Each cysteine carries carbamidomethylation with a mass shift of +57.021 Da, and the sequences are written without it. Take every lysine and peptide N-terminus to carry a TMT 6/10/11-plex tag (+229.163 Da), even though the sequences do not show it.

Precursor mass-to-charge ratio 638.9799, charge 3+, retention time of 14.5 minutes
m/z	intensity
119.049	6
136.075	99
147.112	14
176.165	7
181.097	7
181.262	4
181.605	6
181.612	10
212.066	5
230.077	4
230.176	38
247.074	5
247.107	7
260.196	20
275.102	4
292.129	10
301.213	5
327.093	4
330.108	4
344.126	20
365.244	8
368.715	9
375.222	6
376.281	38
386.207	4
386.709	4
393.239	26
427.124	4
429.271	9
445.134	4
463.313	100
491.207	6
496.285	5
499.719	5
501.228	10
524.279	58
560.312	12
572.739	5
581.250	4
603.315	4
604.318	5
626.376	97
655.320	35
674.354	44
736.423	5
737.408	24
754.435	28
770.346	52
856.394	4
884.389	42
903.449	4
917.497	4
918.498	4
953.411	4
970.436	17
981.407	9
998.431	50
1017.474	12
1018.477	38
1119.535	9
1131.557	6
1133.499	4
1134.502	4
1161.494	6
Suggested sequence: YMMDNNYQYSK
Confidence: firm, 99%
Could also be: n/a
Modifications: only the fixed ones; Formula: C79[13C]8H129N17[15N]2O25S2; Monoisotopic mass: 1913.9058 Da; Precursor error: +6.3 ppm; Share of listed intensity explained: 68%; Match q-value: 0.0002; Species: Escherichia coli; Precursor neutral mass: 1913.918 Da
Fragment assignments:
mz,ion
463.31,y2
136.08,immonium Y
626.38,y3
524.28,b2
770.35,b4
998.43,b6
884.39,b5
376.28,y1
655.32,b3
754.44,y4
393.24,b1
737.41,y4-NH3
970.44,a6
292.13,YQ internal
368.72,y4-H2O^2
981.41,b6-NH3
365.24,a1
1161.49,b7
736.42,y4-H2O
496.29,a2
247.07,MD internal
1134.50,a7 13C
230.08,DN internal
918.50,y5 13C
1133.50,a7
856.39,a5
917.50,y5

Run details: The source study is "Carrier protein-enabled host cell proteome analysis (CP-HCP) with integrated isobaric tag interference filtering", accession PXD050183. The sample comes from Escherichia coli. Experimental condition: strain: DH5-alpha; material: cell lysate digest; medium: LB broth. The proteins underwent trypsin digestion. Setup: Orbitrap Fusion, HCD.